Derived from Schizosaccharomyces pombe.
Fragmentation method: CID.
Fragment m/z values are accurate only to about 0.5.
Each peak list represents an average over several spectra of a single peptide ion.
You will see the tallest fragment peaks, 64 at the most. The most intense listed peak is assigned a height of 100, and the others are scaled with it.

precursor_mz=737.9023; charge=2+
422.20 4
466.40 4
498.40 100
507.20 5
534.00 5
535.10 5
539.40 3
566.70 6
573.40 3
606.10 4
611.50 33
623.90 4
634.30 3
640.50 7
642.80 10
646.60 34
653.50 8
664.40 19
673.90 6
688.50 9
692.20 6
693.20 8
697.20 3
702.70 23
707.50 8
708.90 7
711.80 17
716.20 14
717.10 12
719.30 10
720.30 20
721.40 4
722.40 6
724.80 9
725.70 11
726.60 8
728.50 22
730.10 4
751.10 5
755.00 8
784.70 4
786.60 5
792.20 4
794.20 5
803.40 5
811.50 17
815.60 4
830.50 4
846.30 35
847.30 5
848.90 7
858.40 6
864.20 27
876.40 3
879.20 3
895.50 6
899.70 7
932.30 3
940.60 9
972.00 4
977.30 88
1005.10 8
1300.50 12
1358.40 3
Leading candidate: Q[Gln->pyro-Glu]YM[Oxidation]LESLLPIIR [0.99]
Mods: cyclisation to pyroglutamate on Q1 and oxidation on M3
Calculated monoisotopic mass: 1473.7901 Da
Bond coverage: 7 of 11
Protein match: General negative regulator of transcription subunit 2 (not2, P87240)
Residues: 129-140
Species: Schizosaccharomyces pombe
Peak identities: 498.40 [y4] | 977.30 [b8] | 846.30 [b7-H2O] | 611.50 [y5] | 864.20 [b7] | 664.40 [b5] | 811.50 [y7] | 1300.50 [b11] | 724.80 [y6] | 940.60 [y8] | 707.50 [y6-NH3] | 535.10 [b4] | 507.20 [a4] | 422.20 [b3]